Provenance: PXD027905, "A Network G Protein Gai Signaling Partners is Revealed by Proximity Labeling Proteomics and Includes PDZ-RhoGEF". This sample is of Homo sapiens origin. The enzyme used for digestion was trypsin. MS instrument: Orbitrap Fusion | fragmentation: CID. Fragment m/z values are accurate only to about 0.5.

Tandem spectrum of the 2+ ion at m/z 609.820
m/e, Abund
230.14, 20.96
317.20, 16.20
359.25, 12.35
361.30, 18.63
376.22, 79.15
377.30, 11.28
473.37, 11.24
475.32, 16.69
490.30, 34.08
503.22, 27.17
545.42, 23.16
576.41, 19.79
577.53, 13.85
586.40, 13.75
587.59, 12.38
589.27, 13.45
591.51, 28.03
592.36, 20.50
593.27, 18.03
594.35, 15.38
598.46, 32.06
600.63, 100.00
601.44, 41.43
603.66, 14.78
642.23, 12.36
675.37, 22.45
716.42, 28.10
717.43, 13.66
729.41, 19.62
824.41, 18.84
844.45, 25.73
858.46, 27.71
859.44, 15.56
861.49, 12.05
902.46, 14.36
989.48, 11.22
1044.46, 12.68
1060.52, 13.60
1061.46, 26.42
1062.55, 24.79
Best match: (tmt)-SWPEEVSR
Certainty: near certain
Modified residues: a TMT 6/10/11-plex tag on the N-terminus; Explained intensity: 38%; Cleavages seen: 5 of 7; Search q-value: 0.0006; Precursor neutral mass: 1217.625 Da
Peak assignments:
- b1+, 317.20
- y3+, 361.30
- a2+, 475.32
- y4+, 490.30
- b2+, 503.22
- precursor-H2O++, 600.63
- y6+, 716.42
- y6+ 13C, 717.43
- b4+, 729.41
- b5+, 858.46
- b5+ 13C, 859.44
- y7+, 902.46
- b7+, 1044.46